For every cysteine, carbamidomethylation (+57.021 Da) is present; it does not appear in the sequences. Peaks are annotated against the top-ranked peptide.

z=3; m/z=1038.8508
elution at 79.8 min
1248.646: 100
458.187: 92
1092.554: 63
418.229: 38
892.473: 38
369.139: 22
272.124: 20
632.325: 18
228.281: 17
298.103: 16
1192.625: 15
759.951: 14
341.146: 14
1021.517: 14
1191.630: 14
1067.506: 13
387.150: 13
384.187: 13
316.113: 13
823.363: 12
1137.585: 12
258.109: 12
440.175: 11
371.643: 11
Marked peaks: {"int ADA": 258.11, "int AAE": 272.12, "b3-H2O": 298.10, "b3": 316.11, "b4-H2O": 369.14, "int PAGSA": 384.19, "b4": 387.15, "y4": 418.23, "b5-H2O": 440.18, "b5": 458.19, "y6": 632.33, "b10-H2O": 823.36, "y8": 892.47, "y9": 1021.52, "y10": 1092.55, "y23++": 1137.59, "y11": 1191.63, "y11 isotope": 1192.63, "y12": 1248.65}
Top hit: EADAAPAGSAPVVMGEATGALGVAEFIDVAAEK 90%
Mass error: +2.5 ppm; Explained intensity: 89%; From protein: Valine--tRNA ligase (valS, Q9A8N3); Organism: Caulobacter vibrioides

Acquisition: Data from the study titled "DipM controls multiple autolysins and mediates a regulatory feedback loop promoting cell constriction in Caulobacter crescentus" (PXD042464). Derived from Caulobacter vibrioides. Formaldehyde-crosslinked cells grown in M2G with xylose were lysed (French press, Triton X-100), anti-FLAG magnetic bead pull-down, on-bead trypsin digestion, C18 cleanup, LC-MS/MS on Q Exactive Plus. The sample: strain: NA1000 derivative; material: cells; extract: anti-FLAG co-immunoprecipitation after formaldehyde crosslinking. Enzyme used for proteolysis: trypsin. How were the spectra acquired? On Q Exactive Plus, using HCD.